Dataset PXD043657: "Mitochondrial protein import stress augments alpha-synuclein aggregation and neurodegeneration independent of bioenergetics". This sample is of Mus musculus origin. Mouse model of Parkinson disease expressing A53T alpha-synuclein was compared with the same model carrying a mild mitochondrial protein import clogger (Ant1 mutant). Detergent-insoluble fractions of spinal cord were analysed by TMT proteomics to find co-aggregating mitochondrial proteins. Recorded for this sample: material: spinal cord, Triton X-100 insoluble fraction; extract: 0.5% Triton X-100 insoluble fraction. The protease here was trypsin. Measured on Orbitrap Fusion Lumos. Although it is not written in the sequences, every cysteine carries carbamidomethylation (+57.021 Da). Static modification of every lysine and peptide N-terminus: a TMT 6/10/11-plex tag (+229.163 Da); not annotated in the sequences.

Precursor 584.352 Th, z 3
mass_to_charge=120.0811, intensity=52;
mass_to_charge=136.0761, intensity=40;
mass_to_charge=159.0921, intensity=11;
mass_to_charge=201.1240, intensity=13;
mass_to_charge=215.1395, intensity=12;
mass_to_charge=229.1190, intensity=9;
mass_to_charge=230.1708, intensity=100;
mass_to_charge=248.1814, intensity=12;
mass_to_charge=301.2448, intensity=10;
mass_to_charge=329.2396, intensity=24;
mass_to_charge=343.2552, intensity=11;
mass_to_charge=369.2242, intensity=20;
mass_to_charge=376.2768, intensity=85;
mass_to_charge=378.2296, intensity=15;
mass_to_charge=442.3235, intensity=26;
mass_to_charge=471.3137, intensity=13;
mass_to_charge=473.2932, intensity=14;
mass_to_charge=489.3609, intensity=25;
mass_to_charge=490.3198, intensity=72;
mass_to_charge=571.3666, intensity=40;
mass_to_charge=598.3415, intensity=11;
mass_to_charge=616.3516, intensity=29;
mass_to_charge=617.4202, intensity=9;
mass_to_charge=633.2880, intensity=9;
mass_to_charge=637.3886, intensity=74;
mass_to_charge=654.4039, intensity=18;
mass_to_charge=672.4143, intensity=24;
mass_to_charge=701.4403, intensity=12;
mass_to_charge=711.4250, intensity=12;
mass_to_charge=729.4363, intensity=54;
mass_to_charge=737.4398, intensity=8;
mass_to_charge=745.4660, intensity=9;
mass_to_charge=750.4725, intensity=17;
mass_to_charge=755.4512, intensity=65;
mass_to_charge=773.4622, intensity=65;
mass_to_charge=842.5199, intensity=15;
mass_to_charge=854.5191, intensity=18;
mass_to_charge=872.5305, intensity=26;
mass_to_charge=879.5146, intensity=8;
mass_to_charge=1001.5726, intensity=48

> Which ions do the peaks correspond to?
| m/z | ion |
|---|---|
| 376.2768 | y1 |
| 490.3198 | y2 |
| 637.3886 | y3 |
| 750.4725 | y4 |
| 879.5146 | y5 |
| 329.2396 | b1 |
| 442.3235 | b2 |
| 571.3666 | b3 |
| 672.4143 | b4 |
| 773.4622 | b5 |
| 872.5305 | b6 |
| 1001.5726 | b7 |
| 473.2932 | y2-NH3 |
| 654.4039 | b4-H2O |
| 755.4512 | b5-H2O |
| 854.5191 | b6-H2O |
| 301.2448 | a1 |
| 745.4660 | a5 |
| 201.1240 | int(TV) |
| 229.1190 | int(VE) |
| 120.0811 | imm. F |
| 230.1708 | cleaved tag |

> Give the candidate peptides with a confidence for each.
VLETTVEIFNK - confident, 99%

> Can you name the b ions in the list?
b1, b2, b3, b4, b5, b6 and b7.

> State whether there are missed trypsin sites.
Zero missed sites.

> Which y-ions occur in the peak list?
y1, y2, y3, y4 and y5.

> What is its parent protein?
Vacuolar protein sorting-associated protein 35 (Vps35, Q9EQH3), residues 372 to 382.